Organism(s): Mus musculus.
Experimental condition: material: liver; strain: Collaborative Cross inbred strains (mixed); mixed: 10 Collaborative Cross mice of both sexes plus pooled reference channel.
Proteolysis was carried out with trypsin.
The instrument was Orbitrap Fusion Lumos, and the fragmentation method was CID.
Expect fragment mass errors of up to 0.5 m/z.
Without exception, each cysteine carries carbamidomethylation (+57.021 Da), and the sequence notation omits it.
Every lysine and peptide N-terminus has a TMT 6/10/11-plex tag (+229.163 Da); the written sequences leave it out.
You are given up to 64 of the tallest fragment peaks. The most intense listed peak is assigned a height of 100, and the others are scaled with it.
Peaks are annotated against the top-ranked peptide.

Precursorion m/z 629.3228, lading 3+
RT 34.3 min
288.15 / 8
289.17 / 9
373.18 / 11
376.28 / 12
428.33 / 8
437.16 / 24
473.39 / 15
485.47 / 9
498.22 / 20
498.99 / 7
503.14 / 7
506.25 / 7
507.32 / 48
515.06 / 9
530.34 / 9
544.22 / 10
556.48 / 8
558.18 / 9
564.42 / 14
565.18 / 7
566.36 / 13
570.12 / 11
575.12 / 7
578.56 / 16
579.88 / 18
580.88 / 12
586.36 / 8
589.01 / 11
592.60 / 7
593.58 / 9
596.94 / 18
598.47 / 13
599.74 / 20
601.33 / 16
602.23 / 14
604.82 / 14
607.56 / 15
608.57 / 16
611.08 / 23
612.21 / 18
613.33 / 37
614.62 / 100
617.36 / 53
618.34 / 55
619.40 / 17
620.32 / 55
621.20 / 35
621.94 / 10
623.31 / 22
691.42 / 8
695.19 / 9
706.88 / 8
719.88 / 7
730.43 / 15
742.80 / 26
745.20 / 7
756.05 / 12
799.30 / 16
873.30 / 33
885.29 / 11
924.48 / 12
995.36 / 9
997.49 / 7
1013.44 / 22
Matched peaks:
| m/z | ion |
|---|---|
| 289.17 | y2 |
| 473.39 | y4 |
| 507.32 | y8^2+ |
| 544.22 | b2 |
| 601.33 | y5 |
| 613.33 | b3-H2O |
| 730.43 | y6 |
| 742.80 | b10^2+ |
| 745.20 | b4 |
| 799.30 | b11^2+ |
| 873.30 | b5 |
| 1013.44 | y8 |
Plausible peptides:
1. WQSNQPWEQALNR | very high
Modified residues: only the fixed ones
Formula: C81[13C]4H125N24[15N]O24
Precursor error: +1.7 ppm
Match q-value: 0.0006
Protein's organism: Mus musculus
Specificity: one end was not made by the enzyme